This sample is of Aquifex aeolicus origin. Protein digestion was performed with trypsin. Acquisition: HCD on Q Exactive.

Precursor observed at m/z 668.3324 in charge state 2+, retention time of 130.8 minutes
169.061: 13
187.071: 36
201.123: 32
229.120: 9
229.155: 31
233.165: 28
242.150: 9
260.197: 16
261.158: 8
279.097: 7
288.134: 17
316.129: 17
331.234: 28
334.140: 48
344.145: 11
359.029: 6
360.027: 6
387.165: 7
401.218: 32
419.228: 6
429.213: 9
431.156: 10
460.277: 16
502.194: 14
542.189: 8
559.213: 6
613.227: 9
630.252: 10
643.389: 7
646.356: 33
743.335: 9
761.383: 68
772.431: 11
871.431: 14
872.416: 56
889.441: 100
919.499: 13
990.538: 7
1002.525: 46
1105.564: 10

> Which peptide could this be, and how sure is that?
EGFIQDWEALK
P(correct): 99%

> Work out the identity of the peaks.
889.441 [y7]; 761.383 [y6]; 872.416 [y7-NH3]; 334.140 [b3]; 1002.525 [y8]; 187.071 [b2]; 646.356 [y5]; 331.234 [y3]; 233.165 [internal-FI-CO]; 316.129 [b3-H2O]; 460.277 [y4]; 260.197 [y2]; 871.431 [y7-H2O]; 502.194 [internal-DWEA]; 169.061 [b2-H2O]; 431.156 [internal-DWE]; 429.213 [b4-H2O]; 242.150 [internal-IQ]; 261.158 [internal-FI]; 387.165 [internal-WEA]; 559.213 [internal-QDWE]
Further peaks fit a co-eluting peptide: DLDAFEQNLIR, charge 2, m/z 667.34; its peaks: 229.120 [b2]; 344.145 [b3]; 643.389 [y5]; 772.431 [y6]; 919.499 [y7]; 990.538 [y8]; 1105.564 [y9]